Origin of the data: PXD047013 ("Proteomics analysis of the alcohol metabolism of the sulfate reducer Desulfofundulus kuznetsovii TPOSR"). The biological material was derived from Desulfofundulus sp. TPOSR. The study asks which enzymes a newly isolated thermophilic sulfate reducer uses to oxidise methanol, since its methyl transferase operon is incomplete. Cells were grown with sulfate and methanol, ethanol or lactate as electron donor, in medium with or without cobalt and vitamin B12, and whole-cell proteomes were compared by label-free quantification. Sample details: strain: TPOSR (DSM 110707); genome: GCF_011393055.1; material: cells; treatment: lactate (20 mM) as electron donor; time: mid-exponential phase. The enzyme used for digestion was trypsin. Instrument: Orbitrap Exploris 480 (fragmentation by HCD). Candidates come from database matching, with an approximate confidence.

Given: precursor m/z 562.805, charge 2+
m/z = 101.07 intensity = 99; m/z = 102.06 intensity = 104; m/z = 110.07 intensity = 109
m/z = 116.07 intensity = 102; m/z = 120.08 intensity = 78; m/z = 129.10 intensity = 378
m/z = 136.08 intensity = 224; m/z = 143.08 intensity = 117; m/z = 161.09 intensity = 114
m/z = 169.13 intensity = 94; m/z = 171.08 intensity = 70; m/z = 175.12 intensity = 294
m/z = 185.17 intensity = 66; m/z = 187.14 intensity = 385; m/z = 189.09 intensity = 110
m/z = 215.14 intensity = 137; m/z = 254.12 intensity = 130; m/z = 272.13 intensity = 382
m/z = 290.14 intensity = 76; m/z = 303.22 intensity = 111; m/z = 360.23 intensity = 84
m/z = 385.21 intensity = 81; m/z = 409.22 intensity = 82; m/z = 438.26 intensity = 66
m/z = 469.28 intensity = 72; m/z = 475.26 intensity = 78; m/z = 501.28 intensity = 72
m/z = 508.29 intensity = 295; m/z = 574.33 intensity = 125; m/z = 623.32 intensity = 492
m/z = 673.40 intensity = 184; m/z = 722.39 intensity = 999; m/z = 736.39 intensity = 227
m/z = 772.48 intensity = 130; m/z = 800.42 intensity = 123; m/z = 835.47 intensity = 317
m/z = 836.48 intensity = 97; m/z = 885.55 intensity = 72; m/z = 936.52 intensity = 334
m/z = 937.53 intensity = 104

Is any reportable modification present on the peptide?
None to report.

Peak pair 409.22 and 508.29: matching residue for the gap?
Delta = 99.07; match: valine (V) (residue mass 99.07).

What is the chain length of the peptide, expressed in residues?
10 amino acid residues.

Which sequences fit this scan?
STTIVDVYAR (confidence 99%)

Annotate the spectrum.
y6 at 722.39; y5 at 623.32; int. TI-CO at 187.14; b3-H2O at 272.13; y8 at 936.52; y7 at 835.47; y4 at 508.29; y1 at 175.12; imm. Y at 136.08; int. TI at 215.14; a2 at 161.09; b2 at 189.09; y3 at 409.22; b4-H2O at 385.21; b3 at 290.14; b2-H2O at 171.08